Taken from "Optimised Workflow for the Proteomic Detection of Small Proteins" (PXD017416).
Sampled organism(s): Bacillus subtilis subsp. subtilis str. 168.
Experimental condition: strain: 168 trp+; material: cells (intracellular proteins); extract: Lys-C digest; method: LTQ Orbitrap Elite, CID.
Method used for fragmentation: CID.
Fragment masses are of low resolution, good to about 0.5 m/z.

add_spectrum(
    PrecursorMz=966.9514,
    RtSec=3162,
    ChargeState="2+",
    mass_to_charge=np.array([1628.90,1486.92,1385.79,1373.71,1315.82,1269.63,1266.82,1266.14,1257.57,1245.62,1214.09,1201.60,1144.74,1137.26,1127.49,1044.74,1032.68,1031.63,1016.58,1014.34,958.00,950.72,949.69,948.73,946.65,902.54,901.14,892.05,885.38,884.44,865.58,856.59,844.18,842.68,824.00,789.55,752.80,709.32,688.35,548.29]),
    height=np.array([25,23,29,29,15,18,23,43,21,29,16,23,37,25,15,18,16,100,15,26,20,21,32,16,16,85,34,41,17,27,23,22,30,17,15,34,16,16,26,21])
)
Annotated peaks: 548.29 y5 | 789.55 y7 | 1031.63 y9 | 1245.62 y11 | 1373.71 y12 | 1486.92 y13 | 688.35 b6 | 902.54 b8 | 1016.58 b9 | 1144.74 b10 | 1385.79 b12 | 1628.90 b14 | 884.44 b8-H2O | 1127.49 b10-NH3 | 958.00 precursor-H2O^2+ | 885.38 b8-H2O M+1 | 1032.68 y9 M+1
Match: MSDLLQDVNQQLDQTAN - very strong
Modified residues: none; Elemental formula: C78H129N23O32S; Explained intensity: 51%; Protein: Protein YukE (yukE, C0SP85); Residues: 66-82; Protein's organism: Bacillus subtilis; Peptide ends: one end was not made by the enzyme; Residues the ladder does not order: M1-L4, D7-V8, Q11-L12, D13-Q14, T15-N17